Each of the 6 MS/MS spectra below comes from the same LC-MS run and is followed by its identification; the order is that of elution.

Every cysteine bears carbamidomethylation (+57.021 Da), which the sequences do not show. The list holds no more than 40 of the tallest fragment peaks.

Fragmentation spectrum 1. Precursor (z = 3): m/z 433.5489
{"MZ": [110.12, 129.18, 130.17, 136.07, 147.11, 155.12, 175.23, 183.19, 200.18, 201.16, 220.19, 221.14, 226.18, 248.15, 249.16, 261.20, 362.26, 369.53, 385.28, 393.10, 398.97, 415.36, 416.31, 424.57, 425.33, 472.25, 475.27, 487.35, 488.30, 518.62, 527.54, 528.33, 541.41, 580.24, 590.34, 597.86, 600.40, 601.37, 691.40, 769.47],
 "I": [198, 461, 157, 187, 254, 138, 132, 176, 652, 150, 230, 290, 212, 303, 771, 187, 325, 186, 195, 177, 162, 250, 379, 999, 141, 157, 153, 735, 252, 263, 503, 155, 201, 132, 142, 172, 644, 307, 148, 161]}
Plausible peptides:
1. NIQDHTDLTNK	very strong
Formula: C53H87N17O21; Error: -1.1 ppm; Share of listed intensity explained: 23%; Backbone bonds with an ion: 7 of 10
Matched peaks:
imm(H) 110.12
y1-H2O 129.18
y1 147.11
a2 200.18
y2 261.20
y3 362.26
y8++ 472.25
y4 475.27
y5 590.34
y6 691.40

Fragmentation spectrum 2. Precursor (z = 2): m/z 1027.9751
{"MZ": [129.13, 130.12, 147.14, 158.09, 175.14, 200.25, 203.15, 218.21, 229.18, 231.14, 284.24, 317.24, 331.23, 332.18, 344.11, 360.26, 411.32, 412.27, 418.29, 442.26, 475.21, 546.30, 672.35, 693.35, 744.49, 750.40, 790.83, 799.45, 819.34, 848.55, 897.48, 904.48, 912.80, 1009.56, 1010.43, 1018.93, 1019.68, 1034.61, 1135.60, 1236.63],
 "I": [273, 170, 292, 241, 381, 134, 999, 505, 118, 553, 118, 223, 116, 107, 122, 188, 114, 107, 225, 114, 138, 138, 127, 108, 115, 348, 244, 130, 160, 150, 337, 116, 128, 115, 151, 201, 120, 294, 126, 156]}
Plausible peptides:
1. MVEDSQETTHFGFQTVAK	very strong
Formula: C89H135N23O31S; Error: -2.8 ppm; Share of listed intensity explained: 70%; Backbone bonds with an ion: 14 of 17
Matched peaks:
y1-H2O 129.13
y1 147.14
y2-H2O 200.25
a2 203.15
y2 218.21
b2 231.14
y3 317.24
b3 360.26
y4 418.29
b4 475.21
y5 546.30
b6-H2O 672.35
y6 693.35
y7 750.40
y14++ 790.83
b7 819.34
y15++ 848.55
y8 897.48
precursor-H2O++ 1018.93
y9 1034.61
y10 1135.60
y11 1236.63

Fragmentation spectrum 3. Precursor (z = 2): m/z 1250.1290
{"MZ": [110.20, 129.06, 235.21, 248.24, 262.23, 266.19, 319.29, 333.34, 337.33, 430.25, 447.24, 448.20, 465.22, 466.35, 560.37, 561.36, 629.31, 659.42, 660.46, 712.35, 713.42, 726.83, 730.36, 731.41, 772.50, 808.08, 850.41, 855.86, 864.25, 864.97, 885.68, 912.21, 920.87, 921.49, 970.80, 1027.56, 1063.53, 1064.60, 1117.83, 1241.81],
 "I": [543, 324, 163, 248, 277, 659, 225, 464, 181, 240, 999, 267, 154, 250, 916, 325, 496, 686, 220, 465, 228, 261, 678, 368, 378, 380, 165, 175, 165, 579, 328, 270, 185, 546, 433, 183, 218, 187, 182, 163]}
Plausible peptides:
1. HKAEYTPHVDTGDYIIVLNADK	very strong
Formula: C112H171N29O36; Error: -0.3 ppm; Share of listed intensity explained: 71%; Backbone bonds with an ion: 13 of 21
Matched peaks:
y1-H2O 129.06
b2-H2O 248.24
y2 262.23
b2 266.19
b3-H2O 319.29
y3 333.34
b3 337.33
y4-NH3 430.25
y4 447.24
b4 466.35
y5 560.37
y5 isotope 561.36
b5 629.31
y6 659.42
y6 isotope 660.46
b6-H2O 712.35
b6 730.36
b6 isotope 731.41
y7 772.50
b14++ 808.08
y8 or y16++ 885.68
b17++ 970.80
b9 1063.53
b9 isotope 1064.60
y20++ 1117.83

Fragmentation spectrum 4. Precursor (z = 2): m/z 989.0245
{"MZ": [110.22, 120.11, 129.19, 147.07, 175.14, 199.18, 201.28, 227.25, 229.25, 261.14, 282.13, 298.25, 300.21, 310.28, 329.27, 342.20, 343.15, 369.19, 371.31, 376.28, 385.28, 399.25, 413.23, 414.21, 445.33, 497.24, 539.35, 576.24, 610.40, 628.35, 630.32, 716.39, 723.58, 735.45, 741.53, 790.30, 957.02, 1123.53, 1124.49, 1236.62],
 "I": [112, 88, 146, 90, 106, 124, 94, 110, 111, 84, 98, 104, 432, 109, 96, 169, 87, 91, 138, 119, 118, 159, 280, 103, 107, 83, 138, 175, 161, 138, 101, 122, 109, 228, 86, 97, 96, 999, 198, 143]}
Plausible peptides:
1. LIDALSQLPAGYPVYSNR	very strong
Formula: C90H141N23O27; Error: -1.2 ppm; Share of listed intensity explained: 47%; Backbone bonds with an ion: 9 of 17
Matched peaks:
y1 175.14
a2 199.18
b2 227.25
b3 342.20
y3 376.28
a4 385.28
b4 413.23
b4 isotope 414.21
y4 539.35
y6 735.45
b7 741.53
y10 1123.53
y10 isotope 1124.49
y11 1236.62

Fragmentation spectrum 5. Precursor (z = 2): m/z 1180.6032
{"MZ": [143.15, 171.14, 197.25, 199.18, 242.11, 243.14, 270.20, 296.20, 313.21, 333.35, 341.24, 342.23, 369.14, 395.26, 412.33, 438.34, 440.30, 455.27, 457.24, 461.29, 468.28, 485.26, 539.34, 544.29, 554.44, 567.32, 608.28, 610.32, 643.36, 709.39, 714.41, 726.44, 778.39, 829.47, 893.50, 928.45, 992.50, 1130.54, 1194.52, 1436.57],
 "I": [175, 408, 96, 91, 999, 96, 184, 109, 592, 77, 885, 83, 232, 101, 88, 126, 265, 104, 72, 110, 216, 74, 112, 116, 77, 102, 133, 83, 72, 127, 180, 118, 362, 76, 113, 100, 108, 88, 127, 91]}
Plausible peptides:
1. VAAVVNNGVVLESDVDGLM[Oxidation]QSVK via the M+1 peak	strong
Formula: C100H171N27O36S; Share of listed intensity explained: 64%; Backbone bonds with an ion: 14 of 22
Matched peaks:
a2 143.15
b2 171.14
b3 242.11
a4 313.21
y3 333.35
b4 341.24
a5 412.33
b5 440.30
y4 461.29
b6 554.44
y5 608.28
y7 778.39
y8 893.50
y9 992.50
y22++ 1130.54
y11 1194.52
y13 1436.57

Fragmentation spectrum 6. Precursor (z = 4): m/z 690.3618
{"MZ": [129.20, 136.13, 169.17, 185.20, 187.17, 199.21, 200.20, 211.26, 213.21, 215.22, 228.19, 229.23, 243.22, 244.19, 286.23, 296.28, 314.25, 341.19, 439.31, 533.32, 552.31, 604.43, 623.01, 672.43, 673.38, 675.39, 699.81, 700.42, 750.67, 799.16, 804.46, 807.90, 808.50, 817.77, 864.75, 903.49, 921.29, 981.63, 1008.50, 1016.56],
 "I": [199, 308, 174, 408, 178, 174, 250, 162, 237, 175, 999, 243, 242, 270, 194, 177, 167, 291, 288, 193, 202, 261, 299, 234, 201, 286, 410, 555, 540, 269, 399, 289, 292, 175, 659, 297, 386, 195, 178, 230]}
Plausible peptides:
1. LVTYQTDANGQPVNQILVEAATDIGK	strong
Formula: C120H196N32O42; Error: -0.1 ppm; Share of listed intensity explained: 30%; Backbone bonds with an ion: 8 of 25
Matched peaks:
y1-H2O 129.20
imm(Y) 136.13
a2 185.20
y2-NH3 187.17
b2 213.21
a3 286.23
b3-H2O 296.28
b3 314.25
y5 533.32
y6 604.43
y7 675.39
y8 804.46
y9 903.49
y10 1016.56

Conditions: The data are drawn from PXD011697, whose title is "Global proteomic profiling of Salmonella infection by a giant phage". Recorded for this sample: organism: Salmonella enterica serovar Typhimurium; material: cells; medium: M9CA medium with glucose. Proteolytic enzyme: trypsin. Instrument for these spectra: Orbitrap Fusion Lumos. Fragments were measured at unit resolution, so match them within 0.5 m/z.